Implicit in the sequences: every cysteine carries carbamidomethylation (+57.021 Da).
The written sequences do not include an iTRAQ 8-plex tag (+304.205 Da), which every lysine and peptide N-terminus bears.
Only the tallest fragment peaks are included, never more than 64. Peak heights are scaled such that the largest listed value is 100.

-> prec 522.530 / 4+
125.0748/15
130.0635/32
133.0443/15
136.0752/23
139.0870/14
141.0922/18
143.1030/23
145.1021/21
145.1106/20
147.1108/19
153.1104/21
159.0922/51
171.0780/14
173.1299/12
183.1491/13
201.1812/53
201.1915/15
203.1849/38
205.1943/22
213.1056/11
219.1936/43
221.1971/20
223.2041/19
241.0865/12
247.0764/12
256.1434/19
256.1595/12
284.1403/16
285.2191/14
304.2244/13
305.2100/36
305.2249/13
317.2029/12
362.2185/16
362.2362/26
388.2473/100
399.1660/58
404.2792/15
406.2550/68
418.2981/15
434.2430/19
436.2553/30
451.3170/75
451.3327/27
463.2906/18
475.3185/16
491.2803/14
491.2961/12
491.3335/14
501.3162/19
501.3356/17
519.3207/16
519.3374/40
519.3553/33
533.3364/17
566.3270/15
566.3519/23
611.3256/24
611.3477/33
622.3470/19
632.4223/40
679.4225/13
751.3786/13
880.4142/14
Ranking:
* TILPWDMDTVCK (0.90)
Elemental formula: C79[13C]14H151N21[15N]2O26S2; Monoisotopic mass: 2086.1052 Da; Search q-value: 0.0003; Organism: Felis catus; Neutral mass: 2086.091 Da; Residues whose order the peaks leave open: P4-V10
Peak labels:
125.0748/15 = unassigned
130.0635/32 = unassigned
133.0443/15 = unassigned
136.0752/23 = unassigned
139.0870/14 = unassigned
141.0922/18 = unassigned
143.1030/23 = unassigned
145.1021/21 = unassigned
145.1106/20 = unassigned
147.1108/19 = unassigned
153.1104/21 = unassigned
159.0922/51 = Imm-W
171.0780/14 = unassigned
173.1299/12 = unassigned
183.1491/13 = unassigned
201.1812/53 = unassigned
201.1915/15 = unassigned
203.1849/38 = unassigned
205.1943/22 = unassigned
213.1056/11 = unassigned
219.1936/43 = unassigned
221.1971/20 = unassigned
223.2041/19 = unassigned
241.0865/12 = unassigned
247.0764/12 = unassigned
256.1434/19 = unassigned
256.1595/12 = unassigned
284.1403/16 = unassigned
285.2191/14 = unassigned
304.2244/13 = unassigned
305.2100/36 = tag ion
305.2249/13 = unassigned
317.2029/12 = unassigned
362.2185/16 = unassigned
362.2362/26 = unassigned
388.2473/100 = unassigned
399.1660/58 = unassigned
404.2792/15 = unassigned
406.2550/68 = b1
418.2981/15 = unassigned
434.2430/19 = unassigned
436.2553/30 = unassigned
451.3170/75 = y1
451.3327/27 = unassigned
463.2906/18 = unassigned
475.3185/16 = unassigned
491.2803/14 = unassigned
491.2961/12 = unassigned
491.3335/14 = unassigned
501.3162/19 = unassigned
501.3356/17 = b2-18
519.3207/16 = unassigned
519.3374/40 = b2
519.3553/33 = unassigned
533.3364/17 = unassigned
566.3270/15 = unassigned
566.3519/23 = unassigned
611.3256/24 = unassigned
611.3477/33 = y2
622.3470/19 = unassigned
632.4223/40 = b3
679.4225/13 = unassigned
751.3786/13 = unassigned
880.4142/14 = unassigned

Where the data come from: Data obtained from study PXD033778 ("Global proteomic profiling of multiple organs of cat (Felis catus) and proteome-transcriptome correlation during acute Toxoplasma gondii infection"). The sample comes from Felis catus. Experimental condition: time: 7 days post-infection. The digesting enzyme was trypsin. Instrument for these spectra: TripleTOF 5600.